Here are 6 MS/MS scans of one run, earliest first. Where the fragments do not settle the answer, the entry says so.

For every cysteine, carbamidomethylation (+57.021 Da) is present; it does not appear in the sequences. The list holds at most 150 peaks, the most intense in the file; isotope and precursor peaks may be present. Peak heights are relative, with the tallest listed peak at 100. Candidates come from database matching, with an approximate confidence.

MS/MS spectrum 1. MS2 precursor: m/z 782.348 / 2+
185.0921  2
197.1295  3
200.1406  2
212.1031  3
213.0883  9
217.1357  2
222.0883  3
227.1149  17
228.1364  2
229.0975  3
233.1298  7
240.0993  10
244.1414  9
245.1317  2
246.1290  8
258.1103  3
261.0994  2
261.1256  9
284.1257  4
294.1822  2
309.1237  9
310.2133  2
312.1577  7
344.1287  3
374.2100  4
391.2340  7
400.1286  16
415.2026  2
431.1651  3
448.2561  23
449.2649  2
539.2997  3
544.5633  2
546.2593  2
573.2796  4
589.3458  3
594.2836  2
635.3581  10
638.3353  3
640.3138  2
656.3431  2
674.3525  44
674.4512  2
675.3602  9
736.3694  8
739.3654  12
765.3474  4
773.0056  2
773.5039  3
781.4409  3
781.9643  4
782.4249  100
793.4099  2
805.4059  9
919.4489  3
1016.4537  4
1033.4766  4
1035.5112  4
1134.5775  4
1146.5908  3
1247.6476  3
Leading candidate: EQCLNNMPEGPFK - 99%
Modifications: only the fixed ones; Calculated monoisotopic mass: 1562.6857 Da
Ions assigned: LN-CO internal 200.1406, LN internal 228.1364, b2-H2O 240.0993, b2 258.1103, PEG internal 284.1257, y2 294.1822, y3-NH3 374.2100, y3 391.2340, b3-H2O 400.1286, y4 448.2561, y6-H2O 656.3431, y6 674.3525, y6 isotope 675.3602, y7 805.4059, y8 919.4489, y9-NH3 1016.4537, y9 1033.4766

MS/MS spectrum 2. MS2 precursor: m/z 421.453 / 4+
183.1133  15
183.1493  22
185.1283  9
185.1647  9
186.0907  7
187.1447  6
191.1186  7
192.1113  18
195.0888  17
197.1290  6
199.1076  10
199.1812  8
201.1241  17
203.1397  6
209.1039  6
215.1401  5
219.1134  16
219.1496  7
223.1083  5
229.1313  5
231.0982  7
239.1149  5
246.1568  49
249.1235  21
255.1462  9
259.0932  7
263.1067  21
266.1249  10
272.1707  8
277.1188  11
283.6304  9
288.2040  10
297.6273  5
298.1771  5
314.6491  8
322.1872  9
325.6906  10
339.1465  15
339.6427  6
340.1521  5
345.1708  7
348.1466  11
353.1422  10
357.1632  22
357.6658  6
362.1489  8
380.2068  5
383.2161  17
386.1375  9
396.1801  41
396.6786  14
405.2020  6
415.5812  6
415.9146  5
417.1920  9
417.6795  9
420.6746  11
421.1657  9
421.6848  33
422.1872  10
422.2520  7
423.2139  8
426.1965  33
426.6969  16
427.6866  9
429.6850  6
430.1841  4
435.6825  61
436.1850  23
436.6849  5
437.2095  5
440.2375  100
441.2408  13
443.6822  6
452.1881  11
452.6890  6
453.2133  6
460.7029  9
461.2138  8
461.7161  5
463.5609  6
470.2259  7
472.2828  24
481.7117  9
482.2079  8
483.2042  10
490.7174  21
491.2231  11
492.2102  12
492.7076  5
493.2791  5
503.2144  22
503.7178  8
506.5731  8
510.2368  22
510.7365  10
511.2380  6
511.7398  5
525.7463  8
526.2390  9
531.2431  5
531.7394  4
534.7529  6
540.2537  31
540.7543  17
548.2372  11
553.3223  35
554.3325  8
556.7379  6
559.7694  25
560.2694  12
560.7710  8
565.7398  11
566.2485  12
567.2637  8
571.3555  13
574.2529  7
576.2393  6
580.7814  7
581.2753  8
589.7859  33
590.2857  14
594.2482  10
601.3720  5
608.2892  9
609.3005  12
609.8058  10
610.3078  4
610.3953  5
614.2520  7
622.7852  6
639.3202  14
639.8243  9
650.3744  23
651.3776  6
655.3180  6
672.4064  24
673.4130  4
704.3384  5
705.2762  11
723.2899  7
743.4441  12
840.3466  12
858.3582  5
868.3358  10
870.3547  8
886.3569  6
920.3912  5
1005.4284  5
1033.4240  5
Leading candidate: FEEVVVEYPIGHAR, carrying a calcium ion in place of two protons (+37.947 Da) at an undetermined site - 90%
Ions assigned: y3^2+ 192.1113, y2-NH3 229.1313, y2 246.1568, a2 249.1235, GHA internal 266.1249, b2 277.1188, y6^2+ 325.6906, y3 383.2161, prec-NH3^4+ 417.1920, y4-NH3 423.2139, y4 440.2375, y4 isotope 441.2408, y8-H2O^2+ 481.7117, y8^2+ 490.7174, y8^2+ isotope 491.2231, y9-H2O^2+ 531.2431, y9^2+ 540.2537, y9^2+ isotope 540.7543, y5 553.3223, y10-H2O^2+ 580.7814, y10-NH3^2+ 581.2753, y10^2+ 589.7859, y10^2+ isotope 590.2857, y11^2+ 639.3202, y11^2+ isotope 639.8243, y6 650.3744, y6 isotope 651.3776, b7 870.3547, a8 1005.4284, b8 1033.4240

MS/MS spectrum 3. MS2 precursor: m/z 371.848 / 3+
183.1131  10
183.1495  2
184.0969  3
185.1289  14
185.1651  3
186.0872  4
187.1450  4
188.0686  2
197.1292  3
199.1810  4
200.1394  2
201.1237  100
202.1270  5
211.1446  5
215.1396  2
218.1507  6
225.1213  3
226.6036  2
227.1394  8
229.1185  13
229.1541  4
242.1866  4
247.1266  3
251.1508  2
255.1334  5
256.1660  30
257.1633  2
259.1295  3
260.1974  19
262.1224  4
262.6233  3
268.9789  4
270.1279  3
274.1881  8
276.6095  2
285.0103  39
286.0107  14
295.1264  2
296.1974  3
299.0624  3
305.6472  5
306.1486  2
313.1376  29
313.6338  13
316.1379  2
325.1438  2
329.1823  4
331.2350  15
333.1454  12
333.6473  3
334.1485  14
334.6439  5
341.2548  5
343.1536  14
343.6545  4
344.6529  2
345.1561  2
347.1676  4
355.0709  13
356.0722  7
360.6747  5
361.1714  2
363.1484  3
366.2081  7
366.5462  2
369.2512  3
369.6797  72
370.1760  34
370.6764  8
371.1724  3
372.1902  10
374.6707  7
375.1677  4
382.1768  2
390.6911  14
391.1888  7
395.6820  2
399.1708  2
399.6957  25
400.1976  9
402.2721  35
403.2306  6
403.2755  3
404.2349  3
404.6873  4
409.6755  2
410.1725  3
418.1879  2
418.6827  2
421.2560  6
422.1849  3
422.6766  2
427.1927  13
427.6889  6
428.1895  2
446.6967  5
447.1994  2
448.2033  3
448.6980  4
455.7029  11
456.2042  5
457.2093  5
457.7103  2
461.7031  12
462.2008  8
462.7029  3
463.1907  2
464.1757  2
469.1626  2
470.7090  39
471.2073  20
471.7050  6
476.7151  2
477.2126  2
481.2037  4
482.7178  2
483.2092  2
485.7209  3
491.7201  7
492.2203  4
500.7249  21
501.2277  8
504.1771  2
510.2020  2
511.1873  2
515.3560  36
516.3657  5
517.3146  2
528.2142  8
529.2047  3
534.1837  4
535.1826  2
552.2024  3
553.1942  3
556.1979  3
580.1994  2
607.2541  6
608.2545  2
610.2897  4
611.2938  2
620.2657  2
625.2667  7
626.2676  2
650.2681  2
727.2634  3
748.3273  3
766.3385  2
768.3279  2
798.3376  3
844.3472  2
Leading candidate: ISDIPEFVR, carrying a calcium ion in place of two protons (+37.947 Da) at an undetermined site - 90%
Ions assigned: b2-H2O 183.1131, b2 201.1237, b2 isotope 202.1270, y2-NH3 257.1633, y2 274.1881, y5-H2O^2+ 334.1485, y5-NH3^2+ 334.6439, y5^2+ 343.1536, y5^2+ isotope 343.6545, y6-H2O^2+ 390.6911, y6-H2O^2+ isotope 391.1888, y6^2+ 399.6957, y6^2+ isotope 400.1976, y3 421.2560, y7-H2O^2+ 448.2033, y7-NH3^2+ 448.6980, y8-H2O^2+ 491.7201, y8-H2O^2+ isotope 492.2203, y8^2+ 500.7249, y8^2+ isotope 501.2277, PE[Cation:Ca]FV internal 511.1873

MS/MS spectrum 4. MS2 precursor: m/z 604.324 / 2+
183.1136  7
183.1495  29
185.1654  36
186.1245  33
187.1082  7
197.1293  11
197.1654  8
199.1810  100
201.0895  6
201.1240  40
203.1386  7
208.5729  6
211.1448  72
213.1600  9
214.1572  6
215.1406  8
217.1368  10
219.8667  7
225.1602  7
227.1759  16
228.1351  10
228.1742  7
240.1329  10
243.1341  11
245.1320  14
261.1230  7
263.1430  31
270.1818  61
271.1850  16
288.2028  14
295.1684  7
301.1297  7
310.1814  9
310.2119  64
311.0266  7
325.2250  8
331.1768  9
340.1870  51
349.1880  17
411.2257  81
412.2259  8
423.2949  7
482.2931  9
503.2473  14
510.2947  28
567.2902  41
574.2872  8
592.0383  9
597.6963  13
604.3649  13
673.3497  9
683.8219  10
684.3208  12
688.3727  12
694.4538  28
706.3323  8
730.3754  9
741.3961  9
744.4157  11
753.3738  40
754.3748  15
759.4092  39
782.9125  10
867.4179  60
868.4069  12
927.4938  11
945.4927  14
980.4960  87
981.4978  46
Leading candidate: GKYPLEAVSIM - 99%
Modifications: none; Calculated monoisotopic mass: 1206.6318 Da
Ions assigned: b2 186.1245, y2-H2O 245.1320, y2 263.1430, b3-H2O 331.1768, b3 349.1880, b6 688.3727, b7-H2O 741.3961, b7 759.4092, b9-H2O 927.4938, b9 945.4927

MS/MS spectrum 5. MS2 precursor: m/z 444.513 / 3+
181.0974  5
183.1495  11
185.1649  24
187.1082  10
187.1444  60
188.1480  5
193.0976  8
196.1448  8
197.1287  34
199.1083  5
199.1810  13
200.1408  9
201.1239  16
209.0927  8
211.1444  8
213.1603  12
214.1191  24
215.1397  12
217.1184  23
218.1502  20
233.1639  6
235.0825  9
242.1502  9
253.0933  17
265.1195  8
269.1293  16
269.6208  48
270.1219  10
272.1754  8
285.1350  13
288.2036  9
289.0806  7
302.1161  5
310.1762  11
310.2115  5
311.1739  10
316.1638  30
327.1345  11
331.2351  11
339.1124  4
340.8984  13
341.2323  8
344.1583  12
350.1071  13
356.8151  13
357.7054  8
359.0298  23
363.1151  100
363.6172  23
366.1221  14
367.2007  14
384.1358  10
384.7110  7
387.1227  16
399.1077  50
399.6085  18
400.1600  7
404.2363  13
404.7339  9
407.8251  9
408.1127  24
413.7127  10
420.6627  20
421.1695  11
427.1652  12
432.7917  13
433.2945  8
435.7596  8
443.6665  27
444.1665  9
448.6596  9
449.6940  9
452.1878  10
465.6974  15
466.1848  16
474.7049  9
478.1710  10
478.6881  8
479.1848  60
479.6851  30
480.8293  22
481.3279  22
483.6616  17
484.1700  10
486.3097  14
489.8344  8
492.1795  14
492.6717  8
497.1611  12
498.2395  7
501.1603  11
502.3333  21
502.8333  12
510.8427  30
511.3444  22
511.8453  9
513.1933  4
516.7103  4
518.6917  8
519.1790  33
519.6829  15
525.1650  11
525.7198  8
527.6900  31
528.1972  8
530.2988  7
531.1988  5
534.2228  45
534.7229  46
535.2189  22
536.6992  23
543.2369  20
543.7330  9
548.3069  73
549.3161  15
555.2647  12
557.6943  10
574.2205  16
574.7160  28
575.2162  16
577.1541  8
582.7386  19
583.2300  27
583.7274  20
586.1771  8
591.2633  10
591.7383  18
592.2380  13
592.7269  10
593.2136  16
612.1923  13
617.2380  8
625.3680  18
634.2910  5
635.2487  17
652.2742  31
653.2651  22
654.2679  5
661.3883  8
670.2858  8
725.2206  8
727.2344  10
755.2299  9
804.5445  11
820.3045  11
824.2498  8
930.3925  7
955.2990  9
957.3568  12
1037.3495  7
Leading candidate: MDHFMDWLAK, carrying a calcium ion in place of two protons (+37.947 Da) at an undetermined site - 90%
Ions assigned: y2-H2O 200.1408, y2-NH3 201.1239, y2 218.1502, y5-NH3^2+ 327.1345, y3 331.2351, b3-H2O 366.1221, b3 384.1358, b6-H2O^2+ 399.1077, b6-H2O^2+ isotope 399.6085, DHF internal 400.1600, b6^2+ 408.1127, y7-H2O^2+ 465.6974, y7-NH3^2+ 466.1848, y7^2+ 474.7049, b7^2+ 501.1603, b4-H2O 513.1933, b4 531.1988, y8-H2O^2+ 534.2228, y8-NH3^2+ 534.7229, y8^2+ 543.2369, b8^2+ 557.6943, y9-H2O^2+ 591.7383, y9-H2O^2+ isotope 592.2380, b9^2+ 593.2136, y5-H2O 652.2742, y5-NH3 653.2651, y5-NH3 isotope 654.2679, y5 670.2858, y7-H2O 930.3925

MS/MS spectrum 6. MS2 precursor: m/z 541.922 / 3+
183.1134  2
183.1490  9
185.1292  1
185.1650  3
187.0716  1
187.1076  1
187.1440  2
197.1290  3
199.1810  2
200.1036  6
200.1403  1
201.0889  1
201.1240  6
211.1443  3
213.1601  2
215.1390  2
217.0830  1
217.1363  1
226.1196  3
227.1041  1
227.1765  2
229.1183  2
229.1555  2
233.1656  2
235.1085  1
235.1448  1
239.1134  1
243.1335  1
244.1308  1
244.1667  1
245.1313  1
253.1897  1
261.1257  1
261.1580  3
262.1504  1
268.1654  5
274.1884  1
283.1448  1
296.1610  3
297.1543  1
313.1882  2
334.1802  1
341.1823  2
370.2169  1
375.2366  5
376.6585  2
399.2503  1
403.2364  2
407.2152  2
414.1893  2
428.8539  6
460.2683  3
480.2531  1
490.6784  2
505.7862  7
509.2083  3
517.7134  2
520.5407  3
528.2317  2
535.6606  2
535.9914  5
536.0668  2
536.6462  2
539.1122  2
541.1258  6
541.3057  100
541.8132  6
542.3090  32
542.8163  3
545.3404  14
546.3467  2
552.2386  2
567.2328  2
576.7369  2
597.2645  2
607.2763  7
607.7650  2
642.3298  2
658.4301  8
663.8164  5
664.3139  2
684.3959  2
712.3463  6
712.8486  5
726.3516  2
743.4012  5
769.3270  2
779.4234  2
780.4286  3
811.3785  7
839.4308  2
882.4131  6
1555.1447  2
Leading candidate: AEPLFGDEPWWVR with a sodium ion in place of a proton (+21.982 Da); the site is not settled - 40%
Ions assigned: b2 201.0889, y2 274.1884, y3 460.2683, y9^2+ 607.2763, y10^2+ 663.8164, y10^2+ isotope 664.3139, y11^2+ 712.3463, y11^2+ isotope 712.8486, y5 743.4012

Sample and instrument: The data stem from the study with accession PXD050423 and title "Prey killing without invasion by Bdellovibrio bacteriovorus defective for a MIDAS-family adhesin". Proteomics of empty E. coli prey bdelloplasts left after predation by a Bdellovibrio bacteriovorus mutant lacking the MIDAS adhesin gene bd0875. The aim was to show that predator proteins secreted during failed invasion remain in the dead prey. A single enriched sample was analysed. Urea denaturation, TCEP reduction, chloroacetamide alkylation, LysC and trypsin digestion, C18 stage-tip desalting; nanoLC (C18, 120 min gradient) on Q Exactive, DDA, HCD. Conditions of this sample: organism: Escherichia coli prey with Bdellovibrio bacteriovorus predator; strain: B. bacteriovorus HD100 Δbd0875 on E. coli S17-1; material: empty bdelloplasts enriched by Percoll gradient; genotype: predator deletion of bd0875 (MIDAS adhesin). Digest: trypsin. MS instrument: Q Exactive | fragmentation: HCD.